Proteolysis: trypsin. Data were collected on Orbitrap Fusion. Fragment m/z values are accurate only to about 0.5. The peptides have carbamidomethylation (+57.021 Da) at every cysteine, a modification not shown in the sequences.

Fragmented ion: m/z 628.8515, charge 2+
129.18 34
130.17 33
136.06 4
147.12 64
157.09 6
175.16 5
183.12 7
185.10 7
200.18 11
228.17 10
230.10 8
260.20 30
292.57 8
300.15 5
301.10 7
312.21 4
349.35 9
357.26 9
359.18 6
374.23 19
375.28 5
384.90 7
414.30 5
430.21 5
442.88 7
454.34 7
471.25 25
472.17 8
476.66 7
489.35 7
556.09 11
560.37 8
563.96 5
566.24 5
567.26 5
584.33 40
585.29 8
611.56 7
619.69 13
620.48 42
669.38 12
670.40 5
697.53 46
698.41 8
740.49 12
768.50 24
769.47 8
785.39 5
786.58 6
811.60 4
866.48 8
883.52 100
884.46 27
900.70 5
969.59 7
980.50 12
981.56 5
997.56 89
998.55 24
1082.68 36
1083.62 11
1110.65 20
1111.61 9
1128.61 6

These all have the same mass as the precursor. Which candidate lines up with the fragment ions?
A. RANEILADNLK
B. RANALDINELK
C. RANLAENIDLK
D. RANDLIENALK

Pick A, RANEILADNLK.

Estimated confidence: firm, 99%
Ions assigned:
129.18,a1
147.12,y1
200.18,a2
228.17,b2
260.20,y2
349.35,b6^2
357.26,y3-17
374.23,y3
375.28,y3 iso1
454.34,b4-17
471.25,b4
472.17,b4 iso1
489.35,y4
556.09,b10^2
560.37,y5
566.24,b5-18
567.26,b5-17
584.33,b5
585.29,b5 iso1
619.69,precursor-18^2
669.38,a6
697.53,b6
698.41,b6 iso1
740.49,a7
768.50,b7
786.58,y7
866.48,b8-17
883.52,b8
884.46,b8 iso1
969.59,a9
980.50,b9-17
981.56,b9-17 iso1
997.56,b9
998.55,b9 iso1
1110.65,b10
1111.61,b10 iso1